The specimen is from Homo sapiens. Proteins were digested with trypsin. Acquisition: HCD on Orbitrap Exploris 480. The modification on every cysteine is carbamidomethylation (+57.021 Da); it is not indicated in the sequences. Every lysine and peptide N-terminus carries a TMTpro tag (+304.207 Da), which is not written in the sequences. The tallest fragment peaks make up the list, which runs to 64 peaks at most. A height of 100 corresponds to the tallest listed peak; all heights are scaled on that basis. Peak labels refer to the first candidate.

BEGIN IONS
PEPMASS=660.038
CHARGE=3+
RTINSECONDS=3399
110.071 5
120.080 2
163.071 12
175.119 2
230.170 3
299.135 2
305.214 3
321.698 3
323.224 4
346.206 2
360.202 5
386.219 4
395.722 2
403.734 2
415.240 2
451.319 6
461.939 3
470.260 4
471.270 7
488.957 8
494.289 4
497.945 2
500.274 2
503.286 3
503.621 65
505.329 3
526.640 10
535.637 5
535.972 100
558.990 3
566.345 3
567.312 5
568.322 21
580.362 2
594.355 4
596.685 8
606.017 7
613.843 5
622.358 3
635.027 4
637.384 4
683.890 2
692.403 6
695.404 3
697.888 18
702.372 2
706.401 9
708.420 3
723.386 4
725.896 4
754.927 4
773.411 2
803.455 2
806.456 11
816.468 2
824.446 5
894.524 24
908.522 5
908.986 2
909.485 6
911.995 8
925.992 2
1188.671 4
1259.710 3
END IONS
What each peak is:
163.071  y2 +SG
470.260  y5 +PPI
567.312  y6 +P
1188.671  y12
1259.710  y13 +A
360.202  b3++ +REE
395.722  b4++ +A
622.358  b8++
706.401  b10++ +PA
754.927  b11++ +P
803.455  b12++ +P
908.522  b14++ +PI
702.372  b3-NH3
773.411  b4-NH3
613.843  b8-NH3++
697.888  b10-NH3++
305.214  intact tag
Interpretation: REEAPSLRPAPPPISG
Confidence: 90%
PTMs: only the fixed ones | Elemental formula: C81[13C]7H145N23[15N]2O26 | Calculated mass: 1977.0968 Da | Bond coverage: 7 of 15 | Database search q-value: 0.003 | Organism: Homo sapiens | Neutral mass: 1977.092 Da | Order not shown by the fragments: R1-E3, P5-R8, P9-A10, P13-I14, S15-G16